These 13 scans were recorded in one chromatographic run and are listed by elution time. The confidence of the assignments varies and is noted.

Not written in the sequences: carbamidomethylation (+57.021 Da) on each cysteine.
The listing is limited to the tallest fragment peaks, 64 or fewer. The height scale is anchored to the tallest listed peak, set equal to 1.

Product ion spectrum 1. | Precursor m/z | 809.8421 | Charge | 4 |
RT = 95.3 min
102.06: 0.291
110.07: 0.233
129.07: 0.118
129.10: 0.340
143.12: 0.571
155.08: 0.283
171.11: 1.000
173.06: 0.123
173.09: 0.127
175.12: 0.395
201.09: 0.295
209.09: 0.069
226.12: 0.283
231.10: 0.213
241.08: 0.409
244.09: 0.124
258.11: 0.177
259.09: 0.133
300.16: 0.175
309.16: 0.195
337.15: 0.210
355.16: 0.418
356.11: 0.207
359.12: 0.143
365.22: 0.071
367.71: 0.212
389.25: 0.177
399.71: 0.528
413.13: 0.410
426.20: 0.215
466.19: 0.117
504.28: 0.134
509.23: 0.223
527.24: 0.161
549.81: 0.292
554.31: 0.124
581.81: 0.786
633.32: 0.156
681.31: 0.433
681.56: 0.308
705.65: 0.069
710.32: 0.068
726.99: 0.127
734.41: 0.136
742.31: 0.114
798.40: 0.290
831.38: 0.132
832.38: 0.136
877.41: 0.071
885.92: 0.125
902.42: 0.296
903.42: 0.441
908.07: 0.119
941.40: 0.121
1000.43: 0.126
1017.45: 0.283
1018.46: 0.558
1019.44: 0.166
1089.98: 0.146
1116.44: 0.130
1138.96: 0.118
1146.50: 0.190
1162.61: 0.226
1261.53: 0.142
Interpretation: VAEPGAEATSS[Phospho]TGEES[Phospho]GSEHPPAVPM[Oxidation]HNKR at M+1
Estimated confidence: 10%
Also possible: VAEPGAEATS[Phospho]STGEES[Phospho]GSEHPPAVPM[Oxidation]HNKR at M+1, 10%; VAEPGAEATSS[Phospho]TGEESGS[Phospho]EHPPAVPM[Oxidation]HNKR at M+1, 5%; VAEPGAEATS[Phospho]STGEESGS[Phospho]EHPPAVPM[Oxidation]HNKR at M+1, 5%
The fragments leave the site open.
Fragment ions (top candidate): 175.12 = y1 | 554.31 = y4 | 798.40 = y6 | 399.71 = y6++ | 1162.61 = y10 | 581.81 = y10++ | 171.11 = b2 | 300.16 = b3 | 734.41 = y6-CH4SO | 367.71 = y6-CH4SO++ | 549.81 = y10-CH4SO++ | 885.92 = y16-H3PO4++ | 143.12 = a2 | 226.12 = PGA internal | 258.11 = GAE internal | 355.16 = AEPG internal | 365.22 = PPAV internal | 426.20 = PGAEA internal | 527.24 = M[Oxidation]HNK internal | 102.06 = E immonium | 110.07 = H immonium

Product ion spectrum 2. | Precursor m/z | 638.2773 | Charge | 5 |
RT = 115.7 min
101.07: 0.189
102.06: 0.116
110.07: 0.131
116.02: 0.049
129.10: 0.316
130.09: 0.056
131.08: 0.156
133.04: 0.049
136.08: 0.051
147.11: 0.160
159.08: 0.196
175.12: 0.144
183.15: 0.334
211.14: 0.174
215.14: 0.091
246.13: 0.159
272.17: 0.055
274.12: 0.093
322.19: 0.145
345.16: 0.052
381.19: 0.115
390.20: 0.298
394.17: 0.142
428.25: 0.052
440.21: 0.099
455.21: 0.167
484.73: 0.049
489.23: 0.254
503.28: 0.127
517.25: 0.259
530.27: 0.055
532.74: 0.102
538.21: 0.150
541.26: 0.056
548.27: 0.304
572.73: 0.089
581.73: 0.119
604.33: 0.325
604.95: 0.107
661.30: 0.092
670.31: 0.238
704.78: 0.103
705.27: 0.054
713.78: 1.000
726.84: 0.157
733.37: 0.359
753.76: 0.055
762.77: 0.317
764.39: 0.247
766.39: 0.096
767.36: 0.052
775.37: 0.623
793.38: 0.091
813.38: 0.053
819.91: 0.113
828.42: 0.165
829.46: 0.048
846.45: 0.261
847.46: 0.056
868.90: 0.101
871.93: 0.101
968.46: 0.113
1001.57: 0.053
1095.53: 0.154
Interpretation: RRTYS[Phospho]DTDSCSDIPLEDPDRPVHCSK at M+1
Estimated confidence: 60%
Also possible: RRT[Phospho]YSDTDSCSDIPLEDPDRPVHCSK at M+1, 25%
The fragments leave the site open.
Fragment ions (top candidate): 147.11 = y1 | 394.17 = y3 | 1095.53 = y9 | 548.27 = y9++ | 670.31 = y11++ | 726.84 = y12++ | 775.37 = y13++ | 517.25 = y13+++ | 538.21 = b8++ | 581.73 = b9++ | 762.77 = b12++ | 129.10 = y1-H2O | 130.09 = y1-NH3 | 661.30 = y11-H2O++ | 381.19 = b6-H3PO4++ | 489.23 = b8-H3PO4++ | 532.74 = b9-H3PO4++ | 572.73 = b9-H2O++ | 713.78 = b12-H3PO4++ | 753.76 = b12-H2O++ | 183.15 = IP-CO internal | 211.14 = IP internal | 455.21 = PLED internal | 102.06 = E immonium | 110.07 = H immonium | 133.04 = C(cam) immonium | 136.08 = Y immonium

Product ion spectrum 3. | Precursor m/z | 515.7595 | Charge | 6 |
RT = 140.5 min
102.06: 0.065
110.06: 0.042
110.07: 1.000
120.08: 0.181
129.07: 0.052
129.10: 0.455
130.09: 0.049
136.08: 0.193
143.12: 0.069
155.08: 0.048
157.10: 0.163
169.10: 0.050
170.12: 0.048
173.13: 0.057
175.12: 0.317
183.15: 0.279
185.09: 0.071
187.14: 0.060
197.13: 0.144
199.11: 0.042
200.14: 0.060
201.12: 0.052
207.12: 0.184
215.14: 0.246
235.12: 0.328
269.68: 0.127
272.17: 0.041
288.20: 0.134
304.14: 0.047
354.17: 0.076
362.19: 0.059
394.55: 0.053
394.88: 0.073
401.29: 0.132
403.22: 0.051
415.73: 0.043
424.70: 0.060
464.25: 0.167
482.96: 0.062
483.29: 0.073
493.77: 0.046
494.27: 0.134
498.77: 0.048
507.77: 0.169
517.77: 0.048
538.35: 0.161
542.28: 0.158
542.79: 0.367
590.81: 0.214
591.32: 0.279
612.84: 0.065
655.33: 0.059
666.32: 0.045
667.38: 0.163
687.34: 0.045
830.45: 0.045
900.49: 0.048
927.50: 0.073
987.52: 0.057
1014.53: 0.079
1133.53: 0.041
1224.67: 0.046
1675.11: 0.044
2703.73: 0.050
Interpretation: EIAKS[Phospho]PHSTVPEHHPHPISPYEHLLR at M+1
Estimated confidence: 65%
Also possible: EIAKSPHS[Phospho]TVPEHHPHPISPYEHLLR at M+1, 15%; EIAKSPHST[Phospho]VPEHHPHPISPYEHLLR at M+1, 10%
The fragments leave the site open.
Fragment ions (top candidate): 175.12 = y1 | 288.20 = y2 | 401.29 = y3 | 538.35 = y4 | 269.68 = y4++ | 667.38 = y5 | 830.45 = y6 | 415.73 = y6++ | 927.50 = y7 | 464.25 = y7++ | 1014.53 = y8 | 507.77 = y8++ | 1224.67 = y10 | 612.84 = y10++ | 498.77 = y8-H2O++ | 102.06 = a1 | 215.14 = a2 | 157.10 = SP-CO internal | 173.13 = TV-CO internal | 185.09 = SP internal | 197.13 = VP internal | 200.14 = AK internal | 201.12 = TV internal | 207.12 = PH-CO internal | 235.12 = PH internal | 687.34 = PISPYE internal | 110.07 = H immonium | 136.08 = Y immonium

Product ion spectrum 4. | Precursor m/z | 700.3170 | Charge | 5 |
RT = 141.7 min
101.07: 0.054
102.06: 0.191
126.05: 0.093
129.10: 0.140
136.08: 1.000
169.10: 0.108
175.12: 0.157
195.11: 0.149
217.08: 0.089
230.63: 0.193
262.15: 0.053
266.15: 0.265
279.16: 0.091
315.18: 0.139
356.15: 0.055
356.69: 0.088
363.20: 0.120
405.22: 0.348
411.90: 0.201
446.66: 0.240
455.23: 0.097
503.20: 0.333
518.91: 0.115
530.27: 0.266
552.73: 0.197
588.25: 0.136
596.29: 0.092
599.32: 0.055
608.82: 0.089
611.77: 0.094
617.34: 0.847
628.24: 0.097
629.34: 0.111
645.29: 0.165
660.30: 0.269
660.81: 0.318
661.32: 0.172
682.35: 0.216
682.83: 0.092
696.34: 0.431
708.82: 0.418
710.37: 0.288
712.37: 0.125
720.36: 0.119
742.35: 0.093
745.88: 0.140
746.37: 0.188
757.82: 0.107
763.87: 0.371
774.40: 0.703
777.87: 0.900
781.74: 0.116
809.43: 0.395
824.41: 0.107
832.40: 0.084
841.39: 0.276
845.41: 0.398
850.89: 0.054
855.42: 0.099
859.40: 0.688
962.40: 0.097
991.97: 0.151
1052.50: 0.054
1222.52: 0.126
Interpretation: RRPHKEEEEEAYYPPAPPPYSETDSQAS[Phospho]R at M+1
Estimated confidence: 55%
Also possible: RRPHKEEEEEAYYPPAPPPYSETDS[Phospho]QASR at M+1, 45%
The fragments leave the site open.
Fragment ions (top candidate): 175.12 = y1 | 628.24 = y5 | 757.82 = y13++ | 596.29 = b9++ | 660.81 = b10++ | 696.34 = b11++ | 777.87 = b12++ | 518.91 = b12+++ | 859.40 = b13++ | 991.97 = b16++ | 1052.50 = b27+++ | 315.18 = y3-H3PO4 | 530.27 = y5-H3PO4 | 645.29 = y6-H3PO4 | 962.40 = y9-H3PO4 | 1222.52 = y11-H3PO4 | 611.77 = y11-H3PO4++ | 660.30 = y12-H3PO4++ | 708.82 = y13-H3PO4++ | 841.39 = y16-H3PO4++ | 850.89 = b13-NH3++ | 169.10 = PA internal | 195.11 = PP internal | 217.08 = SE internal | 266.15 = PPA internal | 363.20 = PPAP internal | 455.23 = PPPY internal | 101.07 = Q immonium | 102.06 = E immonium | 136.08 = Y immonium

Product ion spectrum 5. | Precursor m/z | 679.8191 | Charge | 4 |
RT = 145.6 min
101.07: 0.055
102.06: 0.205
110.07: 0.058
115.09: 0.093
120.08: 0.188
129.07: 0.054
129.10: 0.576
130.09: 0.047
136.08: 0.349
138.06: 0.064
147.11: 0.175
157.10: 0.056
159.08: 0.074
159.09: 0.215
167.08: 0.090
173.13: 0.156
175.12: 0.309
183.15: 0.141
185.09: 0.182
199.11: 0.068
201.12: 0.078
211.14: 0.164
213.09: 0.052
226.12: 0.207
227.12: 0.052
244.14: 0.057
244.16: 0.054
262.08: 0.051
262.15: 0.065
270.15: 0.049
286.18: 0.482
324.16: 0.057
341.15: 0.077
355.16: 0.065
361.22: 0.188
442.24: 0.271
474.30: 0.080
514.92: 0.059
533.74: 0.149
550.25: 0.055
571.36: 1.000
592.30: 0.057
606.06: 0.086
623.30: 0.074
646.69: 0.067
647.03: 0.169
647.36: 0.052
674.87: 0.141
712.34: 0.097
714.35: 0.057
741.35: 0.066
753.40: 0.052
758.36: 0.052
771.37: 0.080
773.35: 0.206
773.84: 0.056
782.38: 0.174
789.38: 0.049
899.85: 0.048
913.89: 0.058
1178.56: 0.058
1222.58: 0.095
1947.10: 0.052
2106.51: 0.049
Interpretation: SRPTPQDYEM[Oxidation]RVS[Phospho]PSDTTPLVSR at M+1
Estimated confidence: 85%
Also possible: none in contention
Theoretical neutral mass: 2714.2371 Da
Bonds covered: 9 of 22
Fragment ions: 175.12 = y1 | 262.15 = y2 | 361.22 = y3 | 474.30 = y4 | 571.36 = y5 | 286.18 = y5++ | 244.14 = b2 | 442.24 = b4 | 270.15 = b5++ | 782.38 = b7 | 227.12 = b2-NH3 | 773.35 = b13-H3PO4++ | 1178.56 = b21-H3PO4++ | 341.15 = PQD internal | 101.07 = Q immonium | 102.06 = E immonium | 136.08 = Y immonium

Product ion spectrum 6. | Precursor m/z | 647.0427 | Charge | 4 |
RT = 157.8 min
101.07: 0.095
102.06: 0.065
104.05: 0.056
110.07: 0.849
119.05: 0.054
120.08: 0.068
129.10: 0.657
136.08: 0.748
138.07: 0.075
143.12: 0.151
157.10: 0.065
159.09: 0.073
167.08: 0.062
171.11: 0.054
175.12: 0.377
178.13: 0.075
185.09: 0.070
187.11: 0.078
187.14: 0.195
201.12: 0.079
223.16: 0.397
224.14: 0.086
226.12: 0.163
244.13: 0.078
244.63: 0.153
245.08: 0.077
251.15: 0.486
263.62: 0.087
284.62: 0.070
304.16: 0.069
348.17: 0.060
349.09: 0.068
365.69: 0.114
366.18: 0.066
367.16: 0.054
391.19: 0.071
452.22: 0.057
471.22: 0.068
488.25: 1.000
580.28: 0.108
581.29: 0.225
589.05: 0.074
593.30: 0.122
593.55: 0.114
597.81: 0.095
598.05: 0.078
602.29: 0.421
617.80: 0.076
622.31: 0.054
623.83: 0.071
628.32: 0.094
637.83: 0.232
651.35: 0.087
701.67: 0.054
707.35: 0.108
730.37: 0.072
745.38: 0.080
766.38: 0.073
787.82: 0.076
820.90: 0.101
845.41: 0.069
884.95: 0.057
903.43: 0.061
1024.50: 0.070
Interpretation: HLDVDLDRQS[Phospho]LS[Phospho]SIDKNPSER at M+1
Estimated confidence: 55%
Also possible: HLDVDLDRQS[Phospho]LSS[Phospho]IDKNPSER at M+1, 45%
The fragments leave the site open.
Fragment ions (top candidate): 175.12 = y1 | 304.16 = y2 | 391.19 = y3 | 488.25 = y4 | 244.63 = y4++ | 602.29 = y5 | 365.69 = y6++ | 244.13 = y6+++ | 845.41 = y7 | 251.15 = b2 | 366.18 = b3 | 580.28 = b5 | 471.22 = y4-NH3 | 348.17 = b3-H2O | 581.29 = b10-H3PO4++ | 637.83 = b11-H3PO4++ | 223.16 = a2 | 157.10 = PS-CO internal | 167.08 = PS-H2O internal | 185.09 = PS internal | 201.12 = SI internal | 101.07 = Q immonium | 102.06 = E immonium | 110.07 = H immonium

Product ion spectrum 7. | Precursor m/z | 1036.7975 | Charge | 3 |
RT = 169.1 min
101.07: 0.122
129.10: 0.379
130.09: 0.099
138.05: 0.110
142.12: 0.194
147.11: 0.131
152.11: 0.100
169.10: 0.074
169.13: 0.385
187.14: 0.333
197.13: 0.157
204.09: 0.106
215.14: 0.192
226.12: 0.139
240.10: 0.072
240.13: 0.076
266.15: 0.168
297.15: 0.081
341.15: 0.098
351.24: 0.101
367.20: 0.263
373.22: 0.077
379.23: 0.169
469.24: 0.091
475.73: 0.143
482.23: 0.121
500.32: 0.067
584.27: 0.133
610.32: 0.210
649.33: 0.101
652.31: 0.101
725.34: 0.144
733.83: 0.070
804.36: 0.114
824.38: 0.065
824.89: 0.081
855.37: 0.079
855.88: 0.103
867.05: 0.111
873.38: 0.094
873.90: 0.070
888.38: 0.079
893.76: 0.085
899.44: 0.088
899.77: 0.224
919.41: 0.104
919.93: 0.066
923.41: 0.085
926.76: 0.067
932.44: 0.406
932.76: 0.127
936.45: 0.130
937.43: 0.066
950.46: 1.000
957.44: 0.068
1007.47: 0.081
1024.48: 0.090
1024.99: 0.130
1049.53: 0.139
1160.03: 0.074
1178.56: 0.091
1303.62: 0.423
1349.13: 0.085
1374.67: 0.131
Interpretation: LTPVS[Phospho]LSN[Deamidated]S[Phospho]PIKGADCQEVPQDKDGYK at M+1
Estimated confidence: 75%
Also possible: LTPVS[Phospho]LSNS[Phospho]PIKGADCQEVPQDKDGYK at M+2, 5%
The 1 Da shift has two readings: isotope or deamidation.
Fragment ions (top candidate): 147.11 = y1 | 367.20 = y3 | 482.23 = y4 | 610.32 = y5 | 725.34 = y6 | 950.46 = y8 | 475.73 = y8++ | 1049.53 = y9 | 1178.56 = y10 | 733.83 = y12++ | 855.37 = y15++ | 919.41 = y16++ | 1024.48 = y18++ | 215.14 = b2 | 129.10 = y1-H2O | 130.09 = y1-NH3 | 297.15 = y5-NH3++ | 932.44 = y8-H2O | 1160.03 = y21-H3PO4++ | 197.13 = b2-H2O | 187.14 = a2 | 226.12 = PQ internal | 341.15 = PQD internal | 469.24 = PQDK internal | 584.27 = PQDKD internal | 101.07 = Q immonium | 855.88 = y15++ isotope | 1024.99 = y18++ isotope

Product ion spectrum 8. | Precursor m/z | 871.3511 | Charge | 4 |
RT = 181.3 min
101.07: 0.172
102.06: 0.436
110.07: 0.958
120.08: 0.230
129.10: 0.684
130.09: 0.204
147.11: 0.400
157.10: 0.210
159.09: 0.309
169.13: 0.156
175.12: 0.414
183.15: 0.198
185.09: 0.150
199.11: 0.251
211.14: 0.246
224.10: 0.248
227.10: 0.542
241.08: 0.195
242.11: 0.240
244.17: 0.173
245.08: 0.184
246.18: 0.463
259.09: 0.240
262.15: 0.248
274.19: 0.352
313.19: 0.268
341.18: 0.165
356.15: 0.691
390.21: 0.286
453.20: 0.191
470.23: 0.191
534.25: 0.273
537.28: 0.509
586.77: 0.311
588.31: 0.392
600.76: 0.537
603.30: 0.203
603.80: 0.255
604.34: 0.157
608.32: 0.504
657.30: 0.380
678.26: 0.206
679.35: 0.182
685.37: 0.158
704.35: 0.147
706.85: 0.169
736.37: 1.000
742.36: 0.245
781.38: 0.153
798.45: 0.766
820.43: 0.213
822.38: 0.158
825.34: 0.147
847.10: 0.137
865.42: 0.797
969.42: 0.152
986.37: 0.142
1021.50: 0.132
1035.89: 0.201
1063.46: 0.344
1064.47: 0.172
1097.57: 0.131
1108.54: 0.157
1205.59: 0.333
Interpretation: VGGGGTAGGDRWEGEDEDEDVKDNWDDDDDEK
Estimated confidence: 35%
Also possible: none in contention
Fragment ions: 147.11 = y1 | 157.10 = b2 | 600.76 = b13++ | 130.09 = y1-NH3 | 986.37 = b20-H2O++ | 129.10 = a2 | 102.06 = E immonium | 159.09 = W immonium

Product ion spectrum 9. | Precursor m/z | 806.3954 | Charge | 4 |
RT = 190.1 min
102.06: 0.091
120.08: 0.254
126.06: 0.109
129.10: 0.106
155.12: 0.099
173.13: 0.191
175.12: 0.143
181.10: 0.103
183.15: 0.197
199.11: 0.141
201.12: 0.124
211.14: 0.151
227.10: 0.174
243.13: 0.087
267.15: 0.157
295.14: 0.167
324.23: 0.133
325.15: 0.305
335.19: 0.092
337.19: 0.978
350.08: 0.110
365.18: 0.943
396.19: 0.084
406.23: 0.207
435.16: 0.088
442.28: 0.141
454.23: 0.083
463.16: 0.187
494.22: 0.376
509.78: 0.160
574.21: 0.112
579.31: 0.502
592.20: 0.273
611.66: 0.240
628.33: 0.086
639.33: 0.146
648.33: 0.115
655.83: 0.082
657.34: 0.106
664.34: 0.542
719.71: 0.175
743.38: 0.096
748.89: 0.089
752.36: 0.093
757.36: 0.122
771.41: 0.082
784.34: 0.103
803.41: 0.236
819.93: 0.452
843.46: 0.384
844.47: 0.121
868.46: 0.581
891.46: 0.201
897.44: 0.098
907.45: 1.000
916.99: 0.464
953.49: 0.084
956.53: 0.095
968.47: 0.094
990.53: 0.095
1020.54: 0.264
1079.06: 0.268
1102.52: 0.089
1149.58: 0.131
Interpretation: AGSNEDPILAPS[Phospho]GTPPPTIPPDETFGGRVPR
Estimated confidence: 45%
Also possible: AGSNEDPILAPSGT[Phospho]PPPTIPPDETFGGRVPR, 45%
The fragments leave the site open.
Fragment ions (top candidate): 175.12 = y1 | 509.78 = y9++ | 664.34 = y12++ | 771.41 = y14++ | 819.93 = y15++ | 868.46 = y16++ | 579.31 = y16+++ | 916.99 = y17++ | 611.66 = y17+++ | 752.36 = y21+++ | 574.21 = b6 | 784.34 = b8 | 897.44 = b9 | 968.47 = b10 | 655.83 = y12-NH3++ | 1079.06 = y21-H3PO4++ | 324.23 = PIL internal | 102.06 = E immonium | 120.08 = F immonium

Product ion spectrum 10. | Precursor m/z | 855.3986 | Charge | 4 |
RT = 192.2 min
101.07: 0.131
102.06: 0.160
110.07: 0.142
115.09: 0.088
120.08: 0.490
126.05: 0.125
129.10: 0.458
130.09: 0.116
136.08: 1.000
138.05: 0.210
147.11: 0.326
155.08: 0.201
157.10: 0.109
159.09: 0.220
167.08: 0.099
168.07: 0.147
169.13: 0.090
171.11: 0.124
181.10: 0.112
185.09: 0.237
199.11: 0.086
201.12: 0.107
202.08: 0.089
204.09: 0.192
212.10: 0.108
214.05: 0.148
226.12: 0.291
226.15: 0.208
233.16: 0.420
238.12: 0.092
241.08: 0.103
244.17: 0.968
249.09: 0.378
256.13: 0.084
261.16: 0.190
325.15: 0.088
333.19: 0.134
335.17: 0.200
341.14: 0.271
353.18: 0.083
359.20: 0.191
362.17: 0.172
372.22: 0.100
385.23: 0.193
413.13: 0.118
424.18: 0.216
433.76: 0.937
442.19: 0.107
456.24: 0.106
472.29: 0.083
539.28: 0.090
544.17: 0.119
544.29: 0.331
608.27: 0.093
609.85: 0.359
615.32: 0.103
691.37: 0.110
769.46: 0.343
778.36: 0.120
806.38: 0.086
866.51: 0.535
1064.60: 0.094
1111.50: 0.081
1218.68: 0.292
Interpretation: TS[Phospho]SDSALHTSVMNPSPQDTYPGPTPPSILPSR at M+1
Estimated confidence: 10%
Also possible: TSS[Phospho]DSALHTSVMNPSPQDTYPGPTPPSILPSR at M+1, 10%; TSSDSALHTS[Phospho]VMNPSPQDTYPGPTPPSILPSR at M+1, 10%; TSSDS[Phospho]ALHTSVMNPSPQDTYPGPTPPSILPSR at M+1, 10%
The fragments leave the site open.
Fragment ions (top candidate): 359.20 = y3 | 472.29 = y4 | 769.46 = y7 | 385.23 = y7++ | 866.51 = y8 | 433.76 = y8++ | 1064.60 = y10 | 1218.68 = y12 | 609.85 = y12++ | 691.37 = y13++ | 238.12 = GPT-H2O internal | 256.13 = GPT internal | 341.14 = PQD internal | 353.18 = PGPT internal | 442.19 = PQDT internal | 101.07 = Q immonium | 110.07 = H immonium | 136.08 = Y immonium

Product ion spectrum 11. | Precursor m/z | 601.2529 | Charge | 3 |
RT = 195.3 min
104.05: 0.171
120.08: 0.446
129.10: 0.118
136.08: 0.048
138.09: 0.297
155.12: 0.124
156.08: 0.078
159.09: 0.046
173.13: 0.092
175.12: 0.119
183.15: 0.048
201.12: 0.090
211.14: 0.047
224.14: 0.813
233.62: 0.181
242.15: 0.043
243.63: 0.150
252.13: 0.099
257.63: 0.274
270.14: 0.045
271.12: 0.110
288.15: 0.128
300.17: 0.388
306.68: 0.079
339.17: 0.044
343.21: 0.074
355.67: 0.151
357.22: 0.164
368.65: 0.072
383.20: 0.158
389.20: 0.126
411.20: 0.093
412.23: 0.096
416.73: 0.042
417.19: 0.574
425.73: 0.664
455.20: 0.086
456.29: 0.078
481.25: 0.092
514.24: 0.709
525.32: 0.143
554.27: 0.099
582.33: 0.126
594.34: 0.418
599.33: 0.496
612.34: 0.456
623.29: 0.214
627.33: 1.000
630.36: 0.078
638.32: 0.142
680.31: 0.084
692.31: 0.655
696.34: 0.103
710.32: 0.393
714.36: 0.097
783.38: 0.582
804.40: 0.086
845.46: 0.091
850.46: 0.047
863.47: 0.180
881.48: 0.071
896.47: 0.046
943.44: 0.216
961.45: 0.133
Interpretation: MREPLSS[Phospho]ISS[Phospho]VRS[Phospho]I
Estimated confidence: 80%
Also possible: MREPLSS[Phospho]IS[Phospho]SVRS[Phospho]I, 10%; MREPLS[Phospho]SISS[Phospho]VRS[Phospho]I, 5%
The fragments leave the site open.
Fragment ions (top candidate): 455.20 = y3 | 554.27 = y4 | 288.15 = b2 | 417.19 = b3 | 514.24 = b4 | 257.63 = b4++ | 627.33 = b5 | 714.36 = b6 | 201.12 = y2-H3PO4 | 357.22 = y3-H3PO4 | 456.29 = y4-H3PO4 | 623.29 = y5-H3PO4 | 710.32 = y6-H3PO4 | 355.67 = y6-H3PO4++ | 271.12 = b2-NH3 | 696.34 = b6-H2O | 783.38 = b7-H3PO4 | 896.47 = b8-H3PO4 | 389.20 = a3 | 599.33 = a5 | 104.05 = M immonium

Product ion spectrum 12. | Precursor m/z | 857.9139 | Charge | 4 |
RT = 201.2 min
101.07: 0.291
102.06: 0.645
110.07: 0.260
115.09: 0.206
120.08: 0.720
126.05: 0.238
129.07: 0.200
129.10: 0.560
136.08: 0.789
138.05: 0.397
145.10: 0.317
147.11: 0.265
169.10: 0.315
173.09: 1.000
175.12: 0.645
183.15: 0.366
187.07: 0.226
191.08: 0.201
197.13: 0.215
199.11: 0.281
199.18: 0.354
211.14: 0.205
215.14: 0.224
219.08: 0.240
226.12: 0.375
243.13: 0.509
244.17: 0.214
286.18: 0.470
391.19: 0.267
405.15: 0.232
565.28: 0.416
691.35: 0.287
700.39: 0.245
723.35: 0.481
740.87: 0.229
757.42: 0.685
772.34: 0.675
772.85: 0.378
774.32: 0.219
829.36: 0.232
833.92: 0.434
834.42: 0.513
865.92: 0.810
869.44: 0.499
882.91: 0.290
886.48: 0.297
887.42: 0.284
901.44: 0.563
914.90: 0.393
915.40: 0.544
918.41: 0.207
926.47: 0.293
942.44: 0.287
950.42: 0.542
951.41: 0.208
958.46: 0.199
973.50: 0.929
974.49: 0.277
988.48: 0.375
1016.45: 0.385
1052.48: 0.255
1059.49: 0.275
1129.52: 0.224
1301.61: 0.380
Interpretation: TALPTSGSSAGELELLAGEVPARS[Phospho]PGAFDM[Oxidation]SGVR at M+2
Estimated confidence: 90%
Also possible: none in contention
Theoretical neutral mass: 3425.6174 Da
Bonds covered: 10 of 33
Fragment ions: 175.12 = y1 | 565.28 = y5 | 1052.48 = y10 | 772.34 = y14++ | 914.90 = y17++ | 950.42 = y18++ | 173.09 = b2 | 286.18 = b3 | 1059.49 = b12 | 1301.61 = b14 | 834.42 = y8-CH4SO | 988.48 = y10-CH4SO | 723.35 = y14-H3PO4++ | 865.92 = y17-H3PO4++ | 882.91 = y17-CH4SO++ | 901.44 = y18-H3PO4++ | 145.10 = a2 | 226.12 = PGA internal | 102.06 = E immonium | 120.08 = F immonium | 915.40 = y17++ isotope

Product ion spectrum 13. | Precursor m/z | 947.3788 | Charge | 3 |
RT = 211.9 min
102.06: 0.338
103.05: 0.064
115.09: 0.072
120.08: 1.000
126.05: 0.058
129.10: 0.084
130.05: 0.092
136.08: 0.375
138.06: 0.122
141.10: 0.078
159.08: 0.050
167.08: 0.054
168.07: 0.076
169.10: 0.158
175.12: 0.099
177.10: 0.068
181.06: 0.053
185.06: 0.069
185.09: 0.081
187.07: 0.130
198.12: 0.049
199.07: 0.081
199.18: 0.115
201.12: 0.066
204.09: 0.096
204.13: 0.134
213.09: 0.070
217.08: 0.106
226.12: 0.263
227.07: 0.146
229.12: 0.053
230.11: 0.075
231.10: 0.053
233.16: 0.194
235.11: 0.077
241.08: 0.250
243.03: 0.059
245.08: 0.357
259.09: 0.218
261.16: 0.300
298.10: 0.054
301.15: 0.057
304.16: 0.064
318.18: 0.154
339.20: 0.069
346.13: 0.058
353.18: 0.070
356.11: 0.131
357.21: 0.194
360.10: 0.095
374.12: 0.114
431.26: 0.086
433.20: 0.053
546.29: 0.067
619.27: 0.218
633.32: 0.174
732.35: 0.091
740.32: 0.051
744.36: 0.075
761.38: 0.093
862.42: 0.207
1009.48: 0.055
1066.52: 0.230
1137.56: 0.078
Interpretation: IFIEDTDS[Phospho]ET[Phospho]EDFAGFTQSDLNGK at M+1
Estimated confidence: 35%
Also possible: IFIEDT[Phospho]DS[Phospho]ETEDFAGFTQSDLNGK at M+1, 35%; IFIEDT[Phospho]DSET[Phospho]EDFAGFTQSDLNGK at M+1, 20%
The fragments leave the site open.
Fragment ions (top candidate): 204.13 = y2 | 318.18 = y3 | 431.26 = y4 | 546.29 = y5 | 633.32 = y6 | 761.38 = y7 | 862.42 = y8 | 1009.48 = y9 | 1066.52 = y10 | 1137.56 = y11 | 261.16 = b2 | 129.10 = y1-H2O | 301.15 = y3-NH3 | 744.36 = y7-NH3 | 233.16 = a2 | 346.13 = EDT internal | 102.06 = E immonium | 120.08 = F immonium

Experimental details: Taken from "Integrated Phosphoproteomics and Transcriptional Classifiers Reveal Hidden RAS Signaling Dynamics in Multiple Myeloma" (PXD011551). Species sampled: Homo sapiens. Recorded for this sample: health: multiple myeloma; strain: AMO-1; extract: phosphopeptide enrichment (Fe3+-IMAC). Proteolysis: trypsin. Acquisition details: instrument Q Exactive Plus, fragmentation HCD.